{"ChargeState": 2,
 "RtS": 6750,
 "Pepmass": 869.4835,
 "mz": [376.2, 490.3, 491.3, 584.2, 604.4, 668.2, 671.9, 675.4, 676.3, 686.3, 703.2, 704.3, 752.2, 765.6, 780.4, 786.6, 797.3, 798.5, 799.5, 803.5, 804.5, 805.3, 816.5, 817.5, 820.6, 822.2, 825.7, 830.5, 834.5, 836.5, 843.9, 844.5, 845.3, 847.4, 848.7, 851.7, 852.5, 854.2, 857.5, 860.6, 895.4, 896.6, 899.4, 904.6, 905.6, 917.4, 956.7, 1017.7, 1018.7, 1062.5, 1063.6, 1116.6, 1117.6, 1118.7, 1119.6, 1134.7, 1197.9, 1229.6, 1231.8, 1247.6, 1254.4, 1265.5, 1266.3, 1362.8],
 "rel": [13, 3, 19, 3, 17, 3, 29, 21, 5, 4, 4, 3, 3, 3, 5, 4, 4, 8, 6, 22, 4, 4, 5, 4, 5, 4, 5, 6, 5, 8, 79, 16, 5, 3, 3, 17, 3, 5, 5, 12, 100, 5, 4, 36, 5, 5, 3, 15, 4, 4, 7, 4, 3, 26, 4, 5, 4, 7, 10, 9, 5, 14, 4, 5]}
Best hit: STGNFLTLTQAIDK[TMT6plex]
Reliability: 99%
Lower-ranked matches: none close
Formula: C74[13C]4H129N18[15N]O25
Calculated mass: 1736.9512 Da
Precursor mass error: +0.7 ppm
Intensity explained: 40%
Cleavages seen: 9 of 13
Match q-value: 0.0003
Taxon: Homo sapiens
Order not shown by the fragments: S1-F5
Ion assignments: 376.2 is y1, 490.3 is b5-NH3, 491.3 is y2, 604.4 is y3, 675.4 is y4, 676.3 is y4 M+1, 803.5 is y5, 804.5 is y5 M+1, 816.5 is b8-H2O, 834.5 is b8, 860.6 is precursor-H2O++, 904.6 is y6, 905.6 is y6 M+1, 917.4 is b9-H2O, 1017.7 is y7, 1018.7 is y7 M+1, 1063.6 is b10, 1116.6 is b11-H2O, 1118.7 is y8, 1119.6 is y8 M+1, 1134.7 is b11, 1229.6 is b12-H2O, 1231.8 is y9, 1247.6 is b12, 1362.8 is b13

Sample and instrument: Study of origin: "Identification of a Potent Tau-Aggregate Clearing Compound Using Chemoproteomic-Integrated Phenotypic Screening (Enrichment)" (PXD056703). Sample organism: Homo sapiens. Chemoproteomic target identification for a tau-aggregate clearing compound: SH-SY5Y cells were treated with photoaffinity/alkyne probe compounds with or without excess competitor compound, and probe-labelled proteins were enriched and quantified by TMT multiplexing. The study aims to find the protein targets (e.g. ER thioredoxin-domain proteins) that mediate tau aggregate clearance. Live SH-SY5Y cells treated with probe (5 µM) ± competitor (25 µM) 30 min; lysis, CuAAC click to biotin-azide, MeOH/CHCl3 precipitation, reduction/alkylation, streptavidin enrichment, on-bead trypsin digestion, TMT labelling, fractionation; Orbitrap Fusion Lumos. Sample conditions: strain: SH-SY5Y; material: cell lysate; extract: streptavidin enrichment of probe-labelled proteins. Proteins were subjected to digestion with trypsin. How were the spectra acquired? On Orbitrap Fusion Lumos, using CID. Fragments were measured at unit resolution, so match them within 0.5 m/z.